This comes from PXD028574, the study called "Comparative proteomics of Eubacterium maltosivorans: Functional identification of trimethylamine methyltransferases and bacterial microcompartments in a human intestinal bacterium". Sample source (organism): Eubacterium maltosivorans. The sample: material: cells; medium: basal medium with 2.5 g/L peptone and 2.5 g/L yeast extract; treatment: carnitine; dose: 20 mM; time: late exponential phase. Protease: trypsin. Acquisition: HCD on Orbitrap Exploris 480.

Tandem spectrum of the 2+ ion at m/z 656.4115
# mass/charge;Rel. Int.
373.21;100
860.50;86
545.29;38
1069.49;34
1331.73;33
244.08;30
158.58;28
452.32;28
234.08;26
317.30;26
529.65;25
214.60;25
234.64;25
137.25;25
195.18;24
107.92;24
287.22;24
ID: KPIIPVTPYKR (about even)
Assigned peaks:
452.32  b4
860.50  y7